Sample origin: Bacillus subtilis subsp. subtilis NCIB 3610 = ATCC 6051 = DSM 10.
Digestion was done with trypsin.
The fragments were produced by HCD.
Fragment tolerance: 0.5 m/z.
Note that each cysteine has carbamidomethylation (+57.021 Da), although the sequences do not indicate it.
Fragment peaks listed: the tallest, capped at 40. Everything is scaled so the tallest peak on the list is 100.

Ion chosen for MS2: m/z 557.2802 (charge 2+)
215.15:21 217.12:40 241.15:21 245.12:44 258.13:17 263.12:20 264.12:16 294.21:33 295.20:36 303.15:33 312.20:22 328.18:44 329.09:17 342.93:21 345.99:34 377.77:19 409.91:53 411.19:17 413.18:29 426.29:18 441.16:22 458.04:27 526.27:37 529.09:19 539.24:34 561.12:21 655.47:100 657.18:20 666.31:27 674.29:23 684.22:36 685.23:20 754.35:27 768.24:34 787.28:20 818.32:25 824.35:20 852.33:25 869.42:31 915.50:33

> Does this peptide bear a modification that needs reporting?
No, there is none to report.

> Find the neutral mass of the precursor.
1112.546 Da, i.e. (m/z − 1.00728) × 2.

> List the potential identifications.
DETIELTHR (99%)

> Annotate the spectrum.
312.20: y2 +HR
413.18: y3 +T
526.27: y4 +L
655.47: y5 +E
768.24: y6 +I
869.42: y7 +T
245.12: b2 +DE
345.99: b3 +T
294.21: y2-H2O
852.33: y7-NH3
441.16: b4-H2O
217.12: a2
328.18: y5++ or b3-H2O

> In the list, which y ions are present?
y2, y3, y4, y5, y6 and y7.

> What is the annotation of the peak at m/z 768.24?
m/z 768.24 is assigned as y6, that is, the last 6 residues (IELTHR), charge 1+.

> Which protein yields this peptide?
Transcriptional regulatory protein WalR (walR, P37478), residues 153 to 161.